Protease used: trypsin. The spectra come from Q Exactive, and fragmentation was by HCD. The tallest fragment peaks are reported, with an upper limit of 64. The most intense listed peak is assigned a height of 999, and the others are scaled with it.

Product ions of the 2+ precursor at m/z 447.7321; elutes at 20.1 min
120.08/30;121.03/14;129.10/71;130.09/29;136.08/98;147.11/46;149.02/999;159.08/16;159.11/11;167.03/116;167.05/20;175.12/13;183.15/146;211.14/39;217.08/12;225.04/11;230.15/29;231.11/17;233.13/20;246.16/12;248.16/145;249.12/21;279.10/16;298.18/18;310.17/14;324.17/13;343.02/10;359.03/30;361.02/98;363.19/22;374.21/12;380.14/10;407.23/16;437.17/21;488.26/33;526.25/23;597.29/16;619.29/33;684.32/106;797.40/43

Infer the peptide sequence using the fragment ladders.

Precursor m/z = 447.7321, charge = 2+, neutral mass = 893.450 Da.

Here is the y series, read from the C-terminus and starting from water plus a proton (19.018):
y1 147.11: +128.09 = K
y2 248.16: +101.05 = T
y3 363.19: +115.03 = D
y4 526.25: +163.06 = Y
y5 597.29: +71.04 = A
y6 684.32: +87.03 = S
y7 797.40: +113.08 = L/I
From the end of the y ladder to the whole peptide (MH+): 97.06 = P

With a proton (1.007) as the starting point, the b ladder from the N-terminus reads:
b2 211.14: +210.13 = a gap that may be L/I + P (this step gives no order)
b3 298.18: +87.04 = S

With a calculated mass of 893.449 Da, PLSAYDTK is the matched peptide. The mass differences alone cannot distinguish L from I.

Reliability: confident, 99%
Peak assignments: 147.11 = y1 +K | 248.16 = y2 +T | 363.19 = y3 +D | 526.25 = y4 +Y | 597.29 = y5 +A | 684.32 = y6 +S | 797.40 = y7 +L | 211.14 = b2 +PL | 298.18 = b3 +S | 129.10 = y1-H2O | 130.09 = y1-NH3 | 230.15 = y2-H2O | 183.15 = a2 | 380.14 = internal YDT | 437.17 = internal SAYD | 136.08 = immonium Y